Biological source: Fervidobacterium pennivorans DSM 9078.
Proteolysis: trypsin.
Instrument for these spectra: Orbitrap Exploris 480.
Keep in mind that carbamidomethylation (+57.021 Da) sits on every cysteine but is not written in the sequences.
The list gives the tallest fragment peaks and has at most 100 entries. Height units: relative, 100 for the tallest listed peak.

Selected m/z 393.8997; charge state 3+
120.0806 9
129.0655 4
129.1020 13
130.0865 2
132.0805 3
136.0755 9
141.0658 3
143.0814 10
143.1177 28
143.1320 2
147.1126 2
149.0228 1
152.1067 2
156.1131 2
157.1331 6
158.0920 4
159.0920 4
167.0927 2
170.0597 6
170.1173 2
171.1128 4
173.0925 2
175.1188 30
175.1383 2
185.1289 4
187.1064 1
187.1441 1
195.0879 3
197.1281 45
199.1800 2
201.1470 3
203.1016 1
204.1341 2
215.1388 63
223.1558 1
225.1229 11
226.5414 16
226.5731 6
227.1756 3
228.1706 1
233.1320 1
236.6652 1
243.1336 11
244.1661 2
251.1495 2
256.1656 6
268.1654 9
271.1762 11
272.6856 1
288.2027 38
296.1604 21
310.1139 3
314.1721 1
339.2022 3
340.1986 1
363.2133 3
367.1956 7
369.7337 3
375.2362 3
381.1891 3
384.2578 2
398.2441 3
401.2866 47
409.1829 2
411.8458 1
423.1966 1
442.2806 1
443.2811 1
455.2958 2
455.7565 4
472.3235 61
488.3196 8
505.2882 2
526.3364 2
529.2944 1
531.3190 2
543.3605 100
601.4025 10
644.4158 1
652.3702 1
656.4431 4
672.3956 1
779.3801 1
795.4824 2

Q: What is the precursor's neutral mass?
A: 1178.677 Da; that is (m/z − 1.00728) times 3.

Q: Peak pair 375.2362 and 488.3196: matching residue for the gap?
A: A difference of 113.0834 is observed; it matches leucine or isoleucine (L/I), residue mass 113.0841.

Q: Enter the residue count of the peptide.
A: 11 residues long.

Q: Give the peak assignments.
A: 175.1188 = y1, 375.2362 = y3, 488.3196 = y4, 601.4025 = y5, 369.7337 = y6(2+), 795.4824 = y7, 398.2441 = y7(2+), 455.7565 = y8(2+), 505.2882 = y9(2+), 171.1128 = b2, 158.0920 = y1-NH3, 367.1956 = b4-H2O, 143.1177 = a2

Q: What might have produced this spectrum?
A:
- GIVDGHIILSR - 0.90
- GIVDGHIISLR - 0.10
The peaks leave doubt about the order of one residue pair.

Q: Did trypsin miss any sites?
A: None were missed.

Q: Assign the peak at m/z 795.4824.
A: m/z 795.4824 is due to y7, that is, the last 7 residues (GHIILSR), charge 1+.